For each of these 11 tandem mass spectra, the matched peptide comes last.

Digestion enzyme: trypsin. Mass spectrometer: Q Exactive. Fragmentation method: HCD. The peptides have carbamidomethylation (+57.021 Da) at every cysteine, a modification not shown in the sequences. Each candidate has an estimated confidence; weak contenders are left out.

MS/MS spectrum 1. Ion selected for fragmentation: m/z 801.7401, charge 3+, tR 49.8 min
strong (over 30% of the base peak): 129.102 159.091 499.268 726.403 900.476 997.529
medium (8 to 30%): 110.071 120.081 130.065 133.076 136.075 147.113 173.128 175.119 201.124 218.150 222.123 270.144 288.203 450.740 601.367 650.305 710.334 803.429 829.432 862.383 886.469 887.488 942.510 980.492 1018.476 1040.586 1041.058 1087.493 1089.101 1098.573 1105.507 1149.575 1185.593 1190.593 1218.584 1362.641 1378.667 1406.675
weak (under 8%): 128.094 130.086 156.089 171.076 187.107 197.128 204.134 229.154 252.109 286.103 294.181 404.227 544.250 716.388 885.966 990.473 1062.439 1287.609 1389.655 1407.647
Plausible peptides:
* GSYWRPDGVSLSTPPSDALEIR (99%)
Matched intensity: 62%
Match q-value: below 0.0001
Measured neutral mass: 2402.198 Da
Ions assigned: 136.08 Y immonium | 159.09 W immonium | 173.13 internal SL-CO | 175.12 y1 | 187.11 internal VS | 201.12 internal SL | 288.20 y2 | 450.74 y8²⁺ | 499.27 y9²⁺ | 544.25 b10-H2O²⁺ | 601.37 y5 | 650.31 b5 | 716.39 y6 | 803.43 y7 | 862.38 b7 | 900.48 y8 | 980.49 y9-NH3 | 990.47 a9 | 997.53 y9 | 1018.48 b9 | 1087.49 b10-H2O | 1098.57 y10 | 1105.51 b10 | 1185.59 y11 | 1190.59 a11 | 1218.58 b11 | 1287.61 b12-H2O | 1378.67 a13 | 1389.66 b13-NH3 | 1406.68 b13

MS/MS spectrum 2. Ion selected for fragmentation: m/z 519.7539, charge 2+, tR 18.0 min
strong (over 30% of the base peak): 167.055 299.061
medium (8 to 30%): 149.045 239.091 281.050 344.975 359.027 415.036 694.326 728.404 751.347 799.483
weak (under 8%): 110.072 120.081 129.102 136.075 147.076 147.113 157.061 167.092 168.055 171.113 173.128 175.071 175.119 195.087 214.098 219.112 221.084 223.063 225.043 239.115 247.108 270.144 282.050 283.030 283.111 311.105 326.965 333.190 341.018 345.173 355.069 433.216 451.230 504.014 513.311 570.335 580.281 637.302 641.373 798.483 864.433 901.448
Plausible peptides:
* M(+15.99)YSAGPAGIR (90%)
Matched intensity: 9%
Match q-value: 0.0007
Measured neutral mass: 1037.493 Da
Ions assigned: 136.08 Y immonium | 175.12 y1 | 247.11 b2-CH4SO | 283.11 a2 | 311.11 b2 | 513.31 y5 | 570.34 y6 | 641.37 y7 | 728.40 y8

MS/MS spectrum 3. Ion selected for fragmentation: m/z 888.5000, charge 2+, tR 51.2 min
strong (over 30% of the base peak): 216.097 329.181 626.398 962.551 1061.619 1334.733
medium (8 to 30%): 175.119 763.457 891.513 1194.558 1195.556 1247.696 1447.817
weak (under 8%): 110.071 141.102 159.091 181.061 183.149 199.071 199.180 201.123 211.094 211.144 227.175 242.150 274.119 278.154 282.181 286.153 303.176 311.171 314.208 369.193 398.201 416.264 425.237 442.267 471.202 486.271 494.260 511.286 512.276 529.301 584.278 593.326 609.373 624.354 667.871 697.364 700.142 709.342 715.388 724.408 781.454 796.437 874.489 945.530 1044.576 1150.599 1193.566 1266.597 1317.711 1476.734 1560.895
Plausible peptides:
* SQILSWVAQHPLLQR (99%)
Matched intensity: 84%
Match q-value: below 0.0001
Measured neutral mass: 1774.985 Da
Ions assigned: 110.07 H immonium | 159.09 W immonium | 175.12 y1 | 183.15 internal PL-CO | 199.07 b2-NH3 | 199.18 internal IL-CO | 201.12 internal LS | 211.14 internal PL | 216.10 b2 | 227.18 internal IL | 242.15 internal QI | 274.12 internal SW | 286.15 y2-NH3 | 303.18 y2 | 311.17 b3-H2O | 314.21 internal ILS | 329.18 b3 | 416.26 y3 | 425.24 b4-NH3 | 442.27 b4 | 486.27 internal LSWV | 511.29 b5-H2O | 512.28 b5-NH3 | 529.30 b5 | 609.37 y5-NH3 | 624.35 y10²⁺ | 626.40 y5 | 667.87 y11²⁺ | 697.36 b6-H2O | 724.41 y12²⁺ | 763.46 y6 | 796.44 b7-H2O | 874.49 y7-NH3 | 891.51 y7 | 945.53 y8-NH3 | 962.55 y8 | 1061.62 y9 | 1150.60 b10 | 1247.70 y10 | 1317.71 y11-NH3 | 1334.73 y11 | 1447.82 y12 | 1560.90 y13

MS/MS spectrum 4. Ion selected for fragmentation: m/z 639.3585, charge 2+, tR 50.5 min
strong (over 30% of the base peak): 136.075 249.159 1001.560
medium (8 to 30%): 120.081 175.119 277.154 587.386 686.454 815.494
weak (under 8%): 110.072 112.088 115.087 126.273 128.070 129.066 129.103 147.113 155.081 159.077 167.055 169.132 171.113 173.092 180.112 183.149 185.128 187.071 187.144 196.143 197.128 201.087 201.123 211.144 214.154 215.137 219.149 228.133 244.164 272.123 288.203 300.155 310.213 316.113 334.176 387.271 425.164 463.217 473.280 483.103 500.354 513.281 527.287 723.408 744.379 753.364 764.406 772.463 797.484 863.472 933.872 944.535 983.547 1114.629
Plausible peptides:
* YLGEEVSLVLR (99%)
Matched intensity: 75%
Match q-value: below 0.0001
Measured neutral mass: 1276.702 Da
Ions assigned: 112.09 R-NH3 immonium | 136.08 Y immonium | 159.08 internal GE-CO | 171.11 internal LG | 175.12 y1 | 187.07 internal GE | 201.12 internal SL | 249.16 a2 | 277.15 b2 | 288.20 y2 | 300.16 internal LGE | 316.11 internal GEE | 334.18 b3 | 387.27 y3 | 463.22 b4 | 500.35 y4 | 587.39 y5 | 686.45 y6 | 797.48 y7-H2O | 815.49 y7 | 944.54 y8 | 983.55 y9-H2O | 1001.56 y9

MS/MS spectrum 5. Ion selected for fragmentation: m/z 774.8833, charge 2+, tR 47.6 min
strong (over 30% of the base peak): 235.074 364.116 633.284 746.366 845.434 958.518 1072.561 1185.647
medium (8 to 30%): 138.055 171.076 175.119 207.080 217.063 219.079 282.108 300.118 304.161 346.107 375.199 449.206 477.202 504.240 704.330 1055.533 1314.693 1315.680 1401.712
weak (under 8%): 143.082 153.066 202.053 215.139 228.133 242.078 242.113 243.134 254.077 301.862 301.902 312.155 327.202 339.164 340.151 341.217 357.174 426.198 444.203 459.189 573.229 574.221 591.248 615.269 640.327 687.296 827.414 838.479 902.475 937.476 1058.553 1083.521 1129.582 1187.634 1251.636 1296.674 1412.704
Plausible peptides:
* M(+15.99)SEINLVLEEAER (99%)
Matched intensity: 86%
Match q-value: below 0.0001
Measured neutral mass: 1547.752 Da
Ions assigned: 171.08 b2-CH4SO | 175.12 y1 | 207.08 a2 | 215.14 internal EI-CO | 217.06 b2-H2O | 228.13 internal IN | 235.07 b2 | 243.13 internal EI | 300.12 b3-CH4SO | 304.16 y2 | 327.20 internal NLV | 339.16 internal EIN-H2O | 341.22 internal INL | 346.11 b3-H2O | 357.17 internal EIN | 364.12 b3 | 375.20 y3 | 449.21 a4 | 459.19 b4-H2O | 477.20 b4 | 504.24 y4 | 573.23 b5-H2O | 574.22 b5-NH3 | 591.25 b5 | 615.27 y5-H2O | 633.28 y5 | 640.33 b6-CH4SO | 687.30 b6-NH3 | 704.33 b6 | 746.37 y6 | 845.43 y7 | 958.52 y8 | 1055.53 y9-NH3 | 1072.56 y9 | 1185.65 y10 | 1296.67 y11-H2O | 1314.69 y11 | 1401.71 y12

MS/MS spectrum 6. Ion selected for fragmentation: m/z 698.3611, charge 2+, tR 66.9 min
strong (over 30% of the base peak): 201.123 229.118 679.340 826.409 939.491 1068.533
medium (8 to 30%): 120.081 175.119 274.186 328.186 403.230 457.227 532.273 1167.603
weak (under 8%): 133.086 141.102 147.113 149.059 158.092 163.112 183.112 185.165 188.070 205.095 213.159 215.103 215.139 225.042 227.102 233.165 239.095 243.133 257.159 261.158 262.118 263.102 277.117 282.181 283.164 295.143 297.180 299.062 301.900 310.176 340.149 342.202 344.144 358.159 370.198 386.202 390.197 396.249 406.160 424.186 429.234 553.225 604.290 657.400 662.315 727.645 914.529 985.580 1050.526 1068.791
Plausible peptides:
* DLVELFFEEVR (99%)
Matched intensity: 90%
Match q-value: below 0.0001
Measured neutral mass: 1394.708 Da
Ions assigned: 120.08 F immonium | 158.09 y1-NH3 | 175.12 y1 | 185.17 internal LV-CO | 201.12 a2 | 213.16 internal LV | 215.14 internal EL-CO | 229.12 b2 | 233.17 internal LF-CO | 243.13 internal EL | 257.16 y2-NH3 | 261.16 internal LF | 274.19 y2 | 277.12 internal FE | 295.14 internal FF | 310.18 b3-H2O | 328.19 b3 | 340.15 internal EEV-H2O | 342.20 internal LVE | 358.16 internal EEV | 386.20 y3-NH3 | 403.23 y3 | 406.16 internal FEE | 424.19 internal FFE | 429.23 a4 | 457.23 b4 | 532.27 y4 | 553.23 internal FFEE | 662.32 y5-NH3 | 679.34 y5 | 826.41 y6 | 939.49 y7 | 1050.53 y8-H2O | 1068.53 y8 | 1167.60 y9

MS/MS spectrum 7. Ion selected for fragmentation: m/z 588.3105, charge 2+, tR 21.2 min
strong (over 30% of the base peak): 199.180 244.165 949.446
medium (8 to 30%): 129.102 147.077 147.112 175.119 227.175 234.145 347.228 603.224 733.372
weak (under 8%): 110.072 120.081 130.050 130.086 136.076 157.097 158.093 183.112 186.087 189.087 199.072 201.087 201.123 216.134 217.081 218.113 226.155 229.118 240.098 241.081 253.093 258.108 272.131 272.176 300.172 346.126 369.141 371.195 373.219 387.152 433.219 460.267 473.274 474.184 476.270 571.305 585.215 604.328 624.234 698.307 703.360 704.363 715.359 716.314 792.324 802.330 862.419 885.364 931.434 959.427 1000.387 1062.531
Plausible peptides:
* LISEEQELSK (99%)
Matched intensity: 63%
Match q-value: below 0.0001
Measured neutral mass: 1174.606 Da
Ions assigned: 129.10 y1-H2O | 130.09 y1-NH3 | 147.11 y1 | 183.11 internal IS-H2O | 189.09 internal SE-CO | 199.07 internal SE-H2O | 199.18 a2 | 201.12 internal IS | 216.13 y2-H2O | 217.08 internal SE | 227.18 b2 | 234.15 y2 | 240.10 internal EQ-H2O | 258.11 internal EQ | 346.13 internal SEE | 347.23 y3 | 369.14 internal EEQ-H2O | 371.20 internal QEL | 387.15 internal EEQ | 474.18 internal SEEQ | 476.27 y4 | 604.33 y5 | 715.36 y6-H2O | 733.37 y6 | 862.42 y7 | 931.43 y8-H2O | 949.45 y8 | 1062.53 y9

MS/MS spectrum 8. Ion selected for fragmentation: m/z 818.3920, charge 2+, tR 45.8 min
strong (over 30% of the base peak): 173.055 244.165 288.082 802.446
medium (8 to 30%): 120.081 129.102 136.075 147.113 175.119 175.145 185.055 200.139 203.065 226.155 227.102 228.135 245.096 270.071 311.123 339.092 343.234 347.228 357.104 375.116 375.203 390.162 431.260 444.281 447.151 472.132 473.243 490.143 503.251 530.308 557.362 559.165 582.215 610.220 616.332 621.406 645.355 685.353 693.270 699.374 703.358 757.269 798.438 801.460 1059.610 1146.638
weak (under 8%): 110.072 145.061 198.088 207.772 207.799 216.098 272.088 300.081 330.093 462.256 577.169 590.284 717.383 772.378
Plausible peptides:
* DGDSDSPEYIITVPK (99%)
Matched intensity: 47%
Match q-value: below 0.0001
Measured neutral mass: 1634.769 Da
Ions assigned: 129.10 y1-H2O | 136.08 Y immonium | 145.06 a2 | 147.11 y1 | 173.06 b2 | 226.16 y2-H2O | 244.17 y2 | 270.07 b3-H2O | 288.08 b3 | 343.23 y3 | 357.10 b4-H2O | 375.12 b4 | 444.28 y4 | 472.13 b5-H2O | 490.14 b5 | 503.25 internal PEYI | 530.31 y9²⁺ | 557.36 y5 | 559.17 b6-H2O | 577.17 b6 | 616.33 internal PEYII | 717.38 internal PEYIIT | 1059.61 y9 | 1146.64 y10

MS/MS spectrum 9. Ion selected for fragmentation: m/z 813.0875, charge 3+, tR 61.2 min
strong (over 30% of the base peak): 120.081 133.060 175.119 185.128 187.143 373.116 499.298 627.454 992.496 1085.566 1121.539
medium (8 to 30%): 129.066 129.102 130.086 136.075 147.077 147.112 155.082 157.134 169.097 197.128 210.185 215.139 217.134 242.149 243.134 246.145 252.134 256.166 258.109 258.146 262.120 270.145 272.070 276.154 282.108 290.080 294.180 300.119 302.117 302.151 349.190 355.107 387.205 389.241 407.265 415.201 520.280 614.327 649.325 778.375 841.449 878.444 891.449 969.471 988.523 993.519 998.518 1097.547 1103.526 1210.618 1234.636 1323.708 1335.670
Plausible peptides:
* ALAADPPVLLM(+15.99)DEPFGAVDPINR (90%)
Matched intensity: 27%
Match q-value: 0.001
Measured neutral mass: 2436.241 Da
Ions assigned: 120.08 F immonium | 157.13 a2 | 175.12 y1 | 185.13 b2 | 256.17 b3 | 258.11 internal AAD | 294.18 internal PPV | 302.15 internal PFG | 407.27 internal PPVL | 499.30 y4 | 614.33 y5 | 841.45 y8 | 988.52 y9 | 998.52 y18²⁺ | 1085.57 y10

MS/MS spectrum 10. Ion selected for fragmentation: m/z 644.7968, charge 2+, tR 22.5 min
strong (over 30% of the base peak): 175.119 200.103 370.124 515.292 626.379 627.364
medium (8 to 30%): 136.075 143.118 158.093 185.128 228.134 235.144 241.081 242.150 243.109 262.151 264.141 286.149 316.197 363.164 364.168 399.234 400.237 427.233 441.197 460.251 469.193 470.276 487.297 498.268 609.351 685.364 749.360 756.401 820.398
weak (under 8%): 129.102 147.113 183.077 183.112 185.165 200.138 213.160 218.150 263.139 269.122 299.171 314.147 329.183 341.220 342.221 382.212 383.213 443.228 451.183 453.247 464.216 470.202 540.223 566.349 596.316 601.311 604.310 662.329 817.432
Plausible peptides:
* (-17.03)-QEEVASM(+15.99)PGVSR (99%)
Matched intensity: 35%
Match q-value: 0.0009
Measured neutral mass: 1287.579 Da
Ions assigned: 158.09 y1-NH3 | 175.12 y1 | 241.08 b2 | 262.15 y2 | 370.12 b3 | 441.20 a4 | 451.18 b4-H2O | 469.19 b4 | 498.27 y5-NH3 | 515.29 y5 | 662.33 y6 | 685.36 y7-CH4SO | 749.36 y7 | 756.40 y8-CH4SO | 820.40 y8

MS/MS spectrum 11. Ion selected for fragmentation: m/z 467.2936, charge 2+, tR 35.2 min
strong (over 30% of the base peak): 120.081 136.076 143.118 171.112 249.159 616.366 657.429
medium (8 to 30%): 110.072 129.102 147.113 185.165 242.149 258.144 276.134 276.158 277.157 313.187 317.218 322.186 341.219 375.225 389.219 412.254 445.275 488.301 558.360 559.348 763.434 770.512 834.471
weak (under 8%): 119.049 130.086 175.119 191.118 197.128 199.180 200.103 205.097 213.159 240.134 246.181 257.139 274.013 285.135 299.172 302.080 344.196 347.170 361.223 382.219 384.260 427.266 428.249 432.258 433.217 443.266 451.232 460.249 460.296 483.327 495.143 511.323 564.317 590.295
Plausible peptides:
* YLVLQAVK (95%)
Matched intensity: 41%
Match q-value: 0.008
Measured neutral mass: 932.573 Da
Ions assigned: 129.10 y1-H2O | 130.09 y1-NH3 | 136.08 Y immonium | 147.11 y1 | 246.18 y2 | 249.16 a2 | 277.16 b2 | 299.17 internal QAV | 313.19 internal LQA | 317.22 y3 | 341.22 internal VLQ | 412.25 internal VLQA | 427.27 y4-H2O | 428.25 y4-NH3 | 445.28 y4 | 558.36 y5 | 657.43 y6 | 770.51 y7